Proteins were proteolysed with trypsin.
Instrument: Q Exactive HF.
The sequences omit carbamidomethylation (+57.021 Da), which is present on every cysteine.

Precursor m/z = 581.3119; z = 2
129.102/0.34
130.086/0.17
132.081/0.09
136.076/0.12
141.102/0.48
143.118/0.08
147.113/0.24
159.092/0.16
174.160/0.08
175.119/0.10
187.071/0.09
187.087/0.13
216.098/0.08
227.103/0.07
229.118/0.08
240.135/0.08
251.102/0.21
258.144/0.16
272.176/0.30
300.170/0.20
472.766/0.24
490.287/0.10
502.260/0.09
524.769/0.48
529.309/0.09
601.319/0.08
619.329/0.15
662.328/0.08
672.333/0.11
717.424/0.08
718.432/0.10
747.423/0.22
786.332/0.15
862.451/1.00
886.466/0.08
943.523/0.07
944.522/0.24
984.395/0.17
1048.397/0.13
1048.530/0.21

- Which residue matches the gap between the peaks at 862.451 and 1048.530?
  The gap amounts to 186.079; the matching residue is tryptophan (W) at residue mass 186.079.

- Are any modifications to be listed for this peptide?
  No, none to report.

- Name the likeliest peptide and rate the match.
  LWDKETLEK
Confidence: 99%
Alternative assignments: n/a

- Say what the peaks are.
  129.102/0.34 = y1-H2O
130.086/0.17 = y1-NH3
132.081/0.09 = ?
136.076/0.12 = ?
141.102/0.48 = ?
143.118/0.08 = ?
147.113/0.24 = y1
159.092/0.16 = immonium W
174.160/0.08 = ?
175.119/0.10 = ?
187.071/0.09 = ?
187.087/0.13 = ?
216.098/0.08 = ?
227.103/0.07 = ?
229.118/0.08 = ?
240.135/0.08 = ?
251.102/0.21 = ?
258.144/0.16 = y2-H2O
272.176/0.30 = a2
300.170/0.20 = b2
472.766/0.24 = ?
490.287/0.10 = y4
502.260/0.09 = ?
524.769/0.48 = y8^2
529.309/0.09 = ?
601.319/0.08 = y5-H2O
619.329/0.15 = y5
662.328/0.08 = ?
672.333/0.11 = b5
717.424/0.08 = ?
718.432/0.10 = ?
747.423/0.22 = y6
786.332/0.15 = ?
862.451/1.00 = y7
886.466/0.08 = b7
943.523/0.07 = ?
944.522/0.24 = ?
984.395/0.17 = ?
1048.397/0.13 = ?
1048.530/0.21 = y8

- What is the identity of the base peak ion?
  m/z 862.451 is due to y7, that is, the last 7 residues (DKETLEK), charge 1+.

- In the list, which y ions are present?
  y1, y4, y5, y6, y7 and y8.

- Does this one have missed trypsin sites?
  1, C-terminal to K4.

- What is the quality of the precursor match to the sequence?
  The deviation from the calculated m/z of 581.3111 is +1.3 ppm.